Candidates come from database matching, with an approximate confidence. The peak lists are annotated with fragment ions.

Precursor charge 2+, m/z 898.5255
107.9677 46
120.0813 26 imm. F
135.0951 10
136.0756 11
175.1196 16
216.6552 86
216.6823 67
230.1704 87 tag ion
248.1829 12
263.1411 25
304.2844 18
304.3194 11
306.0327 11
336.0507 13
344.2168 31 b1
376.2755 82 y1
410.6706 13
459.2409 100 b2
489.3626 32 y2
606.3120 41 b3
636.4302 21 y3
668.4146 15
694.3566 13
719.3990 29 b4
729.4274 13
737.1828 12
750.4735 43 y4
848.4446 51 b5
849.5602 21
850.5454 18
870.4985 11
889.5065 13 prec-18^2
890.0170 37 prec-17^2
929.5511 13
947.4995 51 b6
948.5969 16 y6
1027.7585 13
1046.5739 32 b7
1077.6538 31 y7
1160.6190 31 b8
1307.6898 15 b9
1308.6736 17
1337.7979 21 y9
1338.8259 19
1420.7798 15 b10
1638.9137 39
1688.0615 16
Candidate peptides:
#1 [TMT6plex]-NDFLEVVNFLK[TMT6plex]: 99%
Precursor error: +4.4 ppm
Explained intensity: 59%
Bonds covered: 10 of 10
Protein: Similar to ezrin-binding partner PACE-1 (Predicted), isoform CRA_a (Scyl3, A6IDC6)
Taxon: Rattus norvegicus

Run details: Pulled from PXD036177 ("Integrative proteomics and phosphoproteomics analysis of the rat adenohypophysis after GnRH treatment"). The sample is from Rattus norvegicus. The sample: material: adenohypophysis; multiplexed conditions: negative control and GnRH (gonadorelin) treated. Peptides were generated by digestion with trypsin. Instrument = Q Exactive HF; fragmentation = HCD.